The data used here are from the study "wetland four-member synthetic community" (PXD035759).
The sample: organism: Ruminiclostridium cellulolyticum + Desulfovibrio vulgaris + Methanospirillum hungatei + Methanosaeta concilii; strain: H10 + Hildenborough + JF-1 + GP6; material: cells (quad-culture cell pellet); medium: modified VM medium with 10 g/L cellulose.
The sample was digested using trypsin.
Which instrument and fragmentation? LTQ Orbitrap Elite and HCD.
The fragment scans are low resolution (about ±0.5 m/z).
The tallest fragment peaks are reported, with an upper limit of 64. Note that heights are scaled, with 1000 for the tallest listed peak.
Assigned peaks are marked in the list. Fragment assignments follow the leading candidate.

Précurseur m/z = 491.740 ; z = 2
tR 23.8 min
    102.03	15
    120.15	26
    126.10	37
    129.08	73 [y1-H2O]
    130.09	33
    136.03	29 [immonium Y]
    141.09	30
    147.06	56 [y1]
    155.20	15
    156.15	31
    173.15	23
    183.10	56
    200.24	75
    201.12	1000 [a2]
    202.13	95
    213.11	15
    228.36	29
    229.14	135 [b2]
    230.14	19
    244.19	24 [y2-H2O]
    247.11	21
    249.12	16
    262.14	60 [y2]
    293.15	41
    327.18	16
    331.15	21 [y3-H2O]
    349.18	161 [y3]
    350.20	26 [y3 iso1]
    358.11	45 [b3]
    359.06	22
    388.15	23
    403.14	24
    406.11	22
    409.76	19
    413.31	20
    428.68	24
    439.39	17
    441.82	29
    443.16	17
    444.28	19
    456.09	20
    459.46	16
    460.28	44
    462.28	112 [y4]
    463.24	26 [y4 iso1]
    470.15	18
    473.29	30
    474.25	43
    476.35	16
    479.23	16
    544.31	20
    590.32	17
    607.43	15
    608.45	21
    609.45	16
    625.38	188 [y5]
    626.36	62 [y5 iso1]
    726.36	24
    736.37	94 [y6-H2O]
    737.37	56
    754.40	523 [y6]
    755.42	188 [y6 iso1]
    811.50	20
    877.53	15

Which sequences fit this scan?
DIEYLSDK
Estimated confidence: almost certain

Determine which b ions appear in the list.
b2 and b3.

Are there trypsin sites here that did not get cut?
None were missed.

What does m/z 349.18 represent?
m/z 349.18 is labelled y3, which refers to the last 3 residues (SDK), charge 1+.